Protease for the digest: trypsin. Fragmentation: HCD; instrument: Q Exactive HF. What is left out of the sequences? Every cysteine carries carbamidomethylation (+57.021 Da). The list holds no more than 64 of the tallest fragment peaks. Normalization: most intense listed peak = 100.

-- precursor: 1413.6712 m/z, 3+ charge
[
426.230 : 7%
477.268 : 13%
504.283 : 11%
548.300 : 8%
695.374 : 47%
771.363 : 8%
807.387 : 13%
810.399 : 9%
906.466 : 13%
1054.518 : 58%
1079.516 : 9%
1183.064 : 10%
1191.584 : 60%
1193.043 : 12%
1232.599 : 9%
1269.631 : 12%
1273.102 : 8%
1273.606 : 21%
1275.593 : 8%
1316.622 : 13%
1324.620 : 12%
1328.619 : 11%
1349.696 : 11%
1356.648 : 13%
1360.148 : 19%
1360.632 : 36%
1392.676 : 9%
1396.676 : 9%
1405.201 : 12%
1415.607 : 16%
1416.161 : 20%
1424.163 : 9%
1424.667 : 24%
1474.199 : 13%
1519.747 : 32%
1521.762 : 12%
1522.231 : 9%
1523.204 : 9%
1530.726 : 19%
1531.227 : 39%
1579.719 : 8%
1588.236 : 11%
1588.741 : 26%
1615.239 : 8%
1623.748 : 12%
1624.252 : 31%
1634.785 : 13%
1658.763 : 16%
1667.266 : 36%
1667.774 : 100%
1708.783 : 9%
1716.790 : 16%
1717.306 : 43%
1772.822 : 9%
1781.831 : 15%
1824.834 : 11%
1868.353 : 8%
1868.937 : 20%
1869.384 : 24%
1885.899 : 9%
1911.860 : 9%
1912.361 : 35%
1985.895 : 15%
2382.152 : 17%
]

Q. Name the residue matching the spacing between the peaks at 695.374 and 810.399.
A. They sit 115.025 apart, and that matches aspartate (D) (residue mass 115.027).

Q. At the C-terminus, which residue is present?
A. Lysine, i.e. K.

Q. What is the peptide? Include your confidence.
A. GVLFSSSEVSADNVQSSYPQSANHLDYSSKPFDFASSVGK 0.99

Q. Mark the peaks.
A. y_31²⁺ M+1 (1667.774), y_22²⁺ (1191.584), y_10 (1054.518), y_7 (695.374), y_32²⁺ M+1 (1717.306), y_28²⁺ M+1 (1531.227), y_31²⁺ (1667.266), b_26²⁺ (1360.632), y_36²⁺ M+1 (1912.361), y_14 (1519.747), y_30²⁺ M+1 (1624.252), y_29²⁺ M+1 (1588.741), y_26²⁺ M+1 (1424.667), y_23²⁺ M+1 (1273.606), y_25²⁺ (1360.148), y_28²⁺ (1530.726), y_22 (2382.152), y_31-NH3²⁺ (1658.763), y_32²⁺ (1716.790), y_15 (1634.785), b_9 (906.466), y_24²⁺ (1316.622), y_5 (477.268), b_8 (807.387), y_30²⁺ (1623.748), y_12 (1269.631), y_29²⁺ (1588.236), b_5 (504.283), y_34²⁺ (1824.834), y_22-NH3²⁺ (1183.064), y_28-NH3²⁺ (1522.231), y_36²⁺ (1911.860), b_33²⁺ (1772.822), y_8 (810.399), y_26²⁺ (1424.163), b_14 (1392.676), y_6 (548.300), y_30-NH3²⁺ (1615.239), y_23²⁺ (1273.102), y_29-NH3²⁺ (1579.719), y_35²⁺ (1868.353), b_13-H2O (1275.593)

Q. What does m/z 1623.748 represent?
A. Ion y_30²⁺ is the peak at m/z 1623.748: the last 30 residues (ADNVQSSYPQSANHLDYSSKPFDFASSVGK), charge 2+.

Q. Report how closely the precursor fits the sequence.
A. The calculated value is m/z 1413.6645, and the resulting error is +4.7 ppm.